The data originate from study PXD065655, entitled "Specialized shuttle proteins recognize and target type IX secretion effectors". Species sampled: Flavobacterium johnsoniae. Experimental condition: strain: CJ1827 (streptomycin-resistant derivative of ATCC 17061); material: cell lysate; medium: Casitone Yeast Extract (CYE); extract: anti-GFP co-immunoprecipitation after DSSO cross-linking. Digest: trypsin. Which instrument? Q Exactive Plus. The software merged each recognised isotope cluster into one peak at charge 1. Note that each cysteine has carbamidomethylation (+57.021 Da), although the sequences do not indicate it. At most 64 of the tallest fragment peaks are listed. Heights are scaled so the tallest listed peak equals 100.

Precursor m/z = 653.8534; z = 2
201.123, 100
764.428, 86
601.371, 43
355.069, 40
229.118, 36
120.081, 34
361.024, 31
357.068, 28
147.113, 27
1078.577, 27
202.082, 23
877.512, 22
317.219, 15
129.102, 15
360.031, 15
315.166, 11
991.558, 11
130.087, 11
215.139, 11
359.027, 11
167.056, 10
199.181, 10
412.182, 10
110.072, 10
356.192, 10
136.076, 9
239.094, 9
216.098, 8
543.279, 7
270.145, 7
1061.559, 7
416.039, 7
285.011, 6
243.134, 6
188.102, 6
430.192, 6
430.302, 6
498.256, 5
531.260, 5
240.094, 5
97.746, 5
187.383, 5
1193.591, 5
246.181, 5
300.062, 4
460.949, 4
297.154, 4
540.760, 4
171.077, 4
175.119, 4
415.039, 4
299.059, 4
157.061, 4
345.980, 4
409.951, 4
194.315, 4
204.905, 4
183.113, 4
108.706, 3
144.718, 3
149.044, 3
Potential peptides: {"DLSNLYGNIAVK": 0.99}
Modified residues: none
Molecular formula: C58H95N15O19
Monoisotopic mass: 1305.6929 Da
Share of listed intensity explained: 59%
Bonds covered: 9 of 11
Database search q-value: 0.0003
Protein match: DUF4861 domain-containing protein (SAMN05444388_11263, A0A1M5TVU9)
Position in protein: 333-344
Organism: Flavobacterium johnsoniae
Precursor neutral mass: 1305.692 Da
Order taken from the database: D1-L2, G7-N8
What each peak is: {"a_2": 201.123, "y_7": 764.428, "y_6": 601.371, "b_2": 229.118, "y_1": 147.113, "y_10": 1078.577, "SN internal": 202.082, "y_8": 877.512, "y_3": 317.219, "y_1-18": 129.102, "LSN internal": 315.166, "y_9": 991.558, "y_1-17": 130.087, "b_4-18": 412.182, "GNIA internal": 356.192, "immonium Y": 136.076, "b_5": 543.279, "y_10-17": 1061.559, "b_4": 430.192, "y_4": 430.302, "y_2": 246.181, "LSN-18 internal": 297.154}